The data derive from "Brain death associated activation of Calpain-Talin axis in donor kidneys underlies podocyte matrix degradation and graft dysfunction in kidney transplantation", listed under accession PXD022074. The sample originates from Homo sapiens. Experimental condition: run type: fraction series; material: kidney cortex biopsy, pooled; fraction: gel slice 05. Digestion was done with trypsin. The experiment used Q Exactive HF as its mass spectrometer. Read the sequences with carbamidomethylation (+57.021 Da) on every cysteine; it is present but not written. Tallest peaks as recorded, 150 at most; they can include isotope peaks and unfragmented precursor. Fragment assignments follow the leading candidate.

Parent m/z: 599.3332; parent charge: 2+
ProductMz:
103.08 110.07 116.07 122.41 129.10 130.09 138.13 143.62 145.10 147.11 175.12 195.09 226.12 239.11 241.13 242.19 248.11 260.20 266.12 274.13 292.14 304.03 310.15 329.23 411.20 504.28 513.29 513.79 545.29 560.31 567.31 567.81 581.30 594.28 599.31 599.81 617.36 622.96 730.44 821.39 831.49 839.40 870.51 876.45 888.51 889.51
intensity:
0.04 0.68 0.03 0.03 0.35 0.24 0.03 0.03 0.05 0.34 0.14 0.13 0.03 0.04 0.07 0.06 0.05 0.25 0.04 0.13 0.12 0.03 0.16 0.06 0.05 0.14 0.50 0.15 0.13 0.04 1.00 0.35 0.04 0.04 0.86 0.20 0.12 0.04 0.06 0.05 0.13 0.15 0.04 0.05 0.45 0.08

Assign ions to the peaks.
110.07	imm H
513.29	y10²⁺
888.51	y9
129.10	y1-H2O
147.11	y1
260.20	y2
130.09	y1-NH3
310.15	b3
839.40	b9
513.79	y10²⁺+i
504.28	y10-H2O²⁺
831.49	y8
195.09	HG internal
617.36	y6
292.14	b3-H2O
889.51	y9+i
242.19	y2-H2O
730.44	y7
821.39	b9-H2O
145.10	a2
411.20	b9-H2O²⁺
870.51	y9-H2O
239.11	TH internal
581.30	b6

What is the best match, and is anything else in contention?
ATHGTLGNSVLK
Conf.: 0.99